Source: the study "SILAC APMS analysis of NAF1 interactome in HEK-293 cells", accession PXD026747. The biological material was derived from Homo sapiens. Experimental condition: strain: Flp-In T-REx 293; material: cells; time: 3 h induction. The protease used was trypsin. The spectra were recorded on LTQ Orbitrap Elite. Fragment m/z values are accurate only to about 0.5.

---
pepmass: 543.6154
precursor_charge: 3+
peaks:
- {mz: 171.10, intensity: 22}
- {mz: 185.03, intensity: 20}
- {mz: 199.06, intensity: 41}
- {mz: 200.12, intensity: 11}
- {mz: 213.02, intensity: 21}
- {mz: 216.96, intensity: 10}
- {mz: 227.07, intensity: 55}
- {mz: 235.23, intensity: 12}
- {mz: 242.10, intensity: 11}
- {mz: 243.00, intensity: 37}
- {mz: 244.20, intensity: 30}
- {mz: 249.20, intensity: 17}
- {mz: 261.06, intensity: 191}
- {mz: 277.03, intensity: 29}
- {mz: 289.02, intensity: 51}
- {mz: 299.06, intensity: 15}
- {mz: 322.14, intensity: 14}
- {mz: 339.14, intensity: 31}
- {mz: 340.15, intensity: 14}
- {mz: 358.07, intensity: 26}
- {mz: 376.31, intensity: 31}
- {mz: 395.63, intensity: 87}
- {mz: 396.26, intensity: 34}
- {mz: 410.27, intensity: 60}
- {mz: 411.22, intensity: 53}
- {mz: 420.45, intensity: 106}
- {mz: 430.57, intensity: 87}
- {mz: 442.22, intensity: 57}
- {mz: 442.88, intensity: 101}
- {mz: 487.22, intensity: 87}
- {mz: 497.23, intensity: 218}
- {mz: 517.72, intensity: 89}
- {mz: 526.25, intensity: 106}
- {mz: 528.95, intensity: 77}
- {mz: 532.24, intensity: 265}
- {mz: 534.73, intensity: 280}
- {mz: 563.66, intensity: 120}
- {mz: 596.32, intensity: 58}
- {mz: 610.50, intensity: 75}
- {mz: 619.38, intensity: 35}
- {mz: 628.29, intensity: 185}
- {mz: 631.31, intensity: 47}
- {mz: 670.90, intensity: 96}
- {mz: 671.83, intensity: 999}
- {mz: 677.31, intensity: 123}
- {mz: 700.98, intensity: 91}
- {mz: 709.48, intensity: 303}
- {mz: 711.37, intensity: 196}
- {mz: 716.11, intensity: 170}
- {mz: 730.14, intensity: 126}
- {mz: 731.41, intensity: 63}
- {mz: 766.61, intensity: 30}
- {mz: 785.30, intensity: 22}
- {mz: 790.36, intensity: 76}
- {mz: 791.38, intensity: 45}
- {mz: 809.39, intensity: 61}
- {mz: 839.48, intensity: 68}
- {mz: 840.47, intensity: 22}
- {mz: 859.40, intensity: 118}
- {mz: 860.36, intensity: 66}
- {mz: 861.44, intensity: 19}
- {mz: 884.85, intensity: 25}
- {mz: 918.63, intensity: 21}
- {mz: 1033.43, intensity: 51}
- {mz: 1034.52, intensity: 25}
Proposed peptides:
1) VVSEDFLQDVSASTK(+4) (99%)
Modifications: a SILAC label on K15
Formula: C70H109[2H]4N17O27
Monoisotopic mass: 1627.8243 Da
Mass error: +0.1 ppm
Share of listed intensity explained: 28%
Cleavages seen: 8 of 14
From protein: Poly [ADP-ribose] polymerase 1 (PARP1, P09874)
Position in protein: 453-467
Species: Homo sapiens
Order not shown by the fragments: S3-F6, S13-K15
Ion assignments:
339.14 y3+ +STK(+4)
410.27 y4+ +A
497.23 y5+ +S
596.32 y6+ +V
711.37 y7+ +D
839.48 y8+ +Q
420.45 y8++
716.11 y13++
199.06 b2+ +VV
677.31 b6+
790.36 b7+ +L
395.63 b7++
918.63 b8+ +Q
1033.43 b9+ +D
517.72 b9++
610.50 b11++ +VS
171.10 a2+
791.38 b7+ M+1
840.47 y8+ M+1
1034.52 b9+ M+1